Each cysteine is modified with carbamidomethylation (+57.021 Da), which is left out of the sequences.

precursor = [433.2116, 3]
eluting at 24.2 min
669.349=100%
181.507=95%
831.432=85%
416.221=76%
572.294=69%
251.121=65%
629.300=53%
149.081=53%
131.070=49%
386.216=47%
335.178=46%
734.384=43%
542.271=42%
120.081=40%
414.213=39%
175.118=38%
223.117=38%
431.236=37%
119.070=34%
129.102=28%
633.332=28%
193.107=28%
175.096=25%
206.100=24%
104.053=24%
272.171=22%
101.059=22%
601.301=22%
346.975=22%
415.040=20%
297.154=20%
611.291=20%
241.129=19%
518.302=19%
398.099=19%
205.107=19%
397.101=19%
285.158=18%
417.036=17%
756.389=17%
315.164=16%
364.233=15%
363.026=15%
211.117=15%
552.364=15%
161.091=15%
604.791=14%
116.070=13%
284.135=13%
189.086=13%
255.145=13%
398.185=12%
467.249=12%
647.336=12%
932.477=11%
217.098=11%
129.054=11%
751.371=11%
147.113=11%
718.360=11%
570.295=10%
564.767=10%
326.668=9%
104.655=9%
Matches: {"MFSTPTDNTKR": 0.99}
Mods: none; Elemental formula: C54H88N16O19S; Calculated monoisotopic mass: 1296.6132 Da; Precursor error: -0.2 ppm; Intensity explained: 24%; Cleavages seen: 6 of 10; Peptide ends: one end was not made by the enzyme
Ion assignments: 175.118 = y1; 518.302 = y4; 633.332 = y5; 734.384 = y6; 831.432 = y7; 416.221 = y7++; 932.477 = y8; 251.121 = a2; 104.053 = M immonium; 120.081 = F immonium

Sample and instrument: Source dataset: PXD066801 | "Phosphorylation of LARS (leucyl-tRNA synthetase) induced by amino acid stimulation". The sample was sourced from Homo sapiens. Experimental condition: strain: HEK293T; material: cells; genotype: overexpression of FLAG-tagged LARS; extract: anti-FLAG affinity purification, in-gel digest of LARS band. Digestion enzyme: trypsin. Tandem mass spectra were obtained on Orbitrap Eclipse.